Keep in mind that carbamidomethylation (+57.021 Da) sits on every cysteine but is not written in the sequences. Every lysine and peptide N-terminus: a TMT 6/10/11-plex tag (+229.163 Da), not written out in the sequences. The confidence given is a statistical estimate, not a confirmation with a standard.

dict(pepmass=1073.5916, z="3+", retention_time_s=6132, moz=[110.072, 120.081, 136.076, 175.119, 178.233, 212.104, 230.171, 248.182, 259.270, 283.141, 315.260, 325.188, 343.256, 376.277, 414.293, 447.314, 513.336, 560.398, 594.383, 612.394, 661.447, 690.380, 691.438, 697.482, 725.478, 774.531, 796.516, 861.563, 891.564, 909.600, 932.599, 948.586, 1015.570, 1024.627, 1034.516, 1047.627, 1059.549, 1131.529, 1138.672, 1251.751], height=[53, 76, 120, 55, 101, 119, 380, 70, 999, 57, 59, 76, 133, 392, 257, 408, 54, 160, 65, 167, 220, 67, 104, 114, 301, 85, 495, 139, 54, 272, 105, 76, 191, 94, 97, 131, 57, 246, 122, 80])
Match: IAPTIALN[Deamidated]NLNADYQDTIDASLTIAK (95%)
Mods: deamidation on N8; Protein match: Putative ABC transporter substrate-binding lipoprotein YhfQ (yhfQ, C0SP94); Residues: 133-158; Organism: Bacillus subtilis; Measured neutral mass: 3217.753 Da
Annotated peaks: {"imm. Y": 136.076, "intact tag": 230.171, "a1": 315.260, "b1": 343.256, "y1": 376.277, "b2": 414.293, "y2": 447.314, "y3": 560.398, "b4-18": 594.383, "b4": 612.394, "y4": 661.447, "a5": 697.482, "b5": 725.478, "y5": 774.531, "b6": 796.516, "y6": 861.563, "b7": 909.600, "y7": 932.599, "b8": 1024.627, "y8": 1047.627, "b9": 1138.672, "b10": 1251.751}

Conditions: Source organism: Bacillus subtilis PY79. Conditions of this sample: strain: PY79; material: mature spores; extract: high pH reversed-phase peptide fraction; fraction: 4. Enzyme used for proteolysis: trypsin. For these measurements the instrument was Orbitrap Fusion.